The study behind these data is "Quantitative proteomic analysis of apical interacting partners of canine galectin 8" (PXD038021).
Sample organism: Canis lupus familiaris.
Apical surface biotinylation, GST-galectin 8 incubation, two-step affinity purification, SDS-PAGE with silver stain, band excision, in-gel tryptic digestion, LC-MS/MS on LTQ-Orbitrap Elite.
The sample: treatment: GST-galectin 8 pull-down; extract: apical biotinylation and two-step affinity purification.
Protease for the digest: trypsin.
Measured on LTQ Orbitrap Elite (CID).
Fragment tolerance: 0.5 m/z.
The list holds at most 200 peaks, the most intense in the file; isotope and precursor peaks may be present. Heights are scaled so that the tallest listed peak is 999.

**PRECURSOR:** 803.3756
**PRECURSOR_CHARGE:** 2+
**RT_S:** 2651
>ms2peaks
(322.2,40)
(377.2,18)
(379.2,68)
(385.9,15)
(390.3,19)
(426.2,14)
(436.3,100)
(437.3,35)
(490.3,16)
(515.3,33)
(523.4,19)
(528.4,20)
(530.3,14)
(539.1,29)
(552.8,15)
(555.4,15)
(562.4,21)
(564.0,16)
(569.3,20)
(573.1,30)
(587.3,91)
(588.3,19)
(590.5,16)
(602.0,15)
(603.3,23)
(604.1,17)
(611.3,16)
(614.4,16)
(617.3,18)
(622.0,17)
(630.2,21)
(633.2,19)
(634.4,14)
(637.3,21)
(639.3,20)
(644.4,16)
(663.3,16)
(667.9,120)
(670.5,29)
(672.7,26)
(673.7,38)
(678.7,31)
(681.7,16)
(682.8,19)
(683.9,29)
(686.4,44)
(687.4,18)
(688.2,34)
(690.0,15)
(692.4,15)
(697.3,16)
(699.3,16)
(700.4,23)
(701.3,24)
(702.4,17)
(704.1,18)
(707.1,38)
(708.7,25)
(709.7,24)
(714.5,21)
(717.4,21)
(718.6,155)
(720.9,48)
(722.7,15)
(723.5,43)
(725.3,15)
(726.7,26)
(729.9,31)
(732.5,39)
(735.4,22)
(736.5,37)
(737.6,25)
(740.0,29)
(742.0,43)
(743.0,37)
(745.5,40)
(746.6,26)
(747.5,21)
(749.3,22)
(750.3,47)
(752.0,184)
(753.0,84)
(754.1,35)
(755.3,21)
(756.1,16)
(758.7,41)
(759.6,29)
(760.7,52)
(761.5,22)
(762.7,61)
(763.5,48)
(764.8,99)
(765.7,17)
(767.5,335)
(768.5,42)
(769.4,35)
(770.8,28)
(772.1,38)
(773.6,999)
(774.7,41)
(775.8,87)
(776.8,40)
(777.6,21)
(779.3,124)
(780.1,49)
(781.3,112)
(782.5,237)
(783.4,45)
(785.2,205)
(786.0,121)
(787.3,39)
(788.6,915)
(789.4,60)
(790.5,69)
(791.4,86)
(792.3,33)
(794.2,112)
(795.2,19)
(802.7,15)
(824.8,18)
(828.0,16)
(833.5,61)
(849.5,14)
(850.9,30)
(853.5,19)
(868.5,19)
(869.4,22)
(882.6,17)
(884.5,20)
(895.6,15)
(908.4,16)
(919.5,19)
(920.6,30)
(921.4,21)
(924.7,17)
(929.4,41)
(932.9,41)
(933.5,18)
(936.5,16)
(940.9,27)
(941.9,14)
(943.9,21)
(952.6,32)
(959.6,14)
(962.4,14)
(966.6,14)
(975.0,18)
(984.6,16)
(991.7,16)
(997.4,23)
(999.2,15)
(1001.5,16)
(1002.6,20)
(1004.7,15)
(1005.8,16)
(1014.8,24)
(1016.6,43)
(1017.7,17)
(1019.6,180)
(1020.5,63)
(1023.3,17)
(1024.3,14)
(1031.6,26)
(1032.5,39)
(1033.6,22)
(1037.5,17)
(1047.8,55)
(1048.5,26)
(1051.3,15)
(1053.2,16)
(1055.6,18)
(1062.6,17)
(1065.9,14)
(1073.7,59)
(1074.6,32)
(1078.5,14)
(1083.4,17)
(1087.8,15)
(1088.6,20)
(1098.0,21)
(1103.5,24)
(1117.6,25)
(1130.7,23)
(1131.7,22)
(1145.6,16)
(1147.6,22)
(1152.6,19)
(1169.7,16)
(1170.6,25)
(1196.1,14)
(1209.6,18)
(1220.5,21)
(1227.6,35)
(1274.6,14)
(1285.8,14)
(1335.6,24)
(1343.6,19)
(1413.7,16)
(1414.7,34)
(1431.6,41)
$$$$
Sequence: GLTGGFGSRSVC[+47.9847]GGFR
Match confidence: 90%
PTMs: trioxidation on C12
Intensity explained: 27%
Bonds covered: 11 of 15
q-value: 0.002
Stretches of unproven order: G1-L2, F6-G7, S8-R9
What each peak is:
y2: 322.2
y3: 379.2
y4: 436.3
y4 isotope: 437.3
b6-H2O: 515.3
a7: 562.4
y5-H2O: 569.3
y5: 587.3
y5 isotope: 588.3
y13 2+: 667.9
y6: 686.4
y6 isotope: 687.4
y14 2+: 718.6
y7: 773.6
y7 isotope: 774.7
b9: 833.5
b10: 920.6
b10 isotope: 921.4
b11-NH3: 1002.6
y9: 1016.6
y9 isotope: 1017.7
b11: 1019.6
b11 isotope: 1020.5
b12: 1170.6
y11: 1220.5
b13: 1227.6
b15-NH3: 1414.7
b15: 1431.6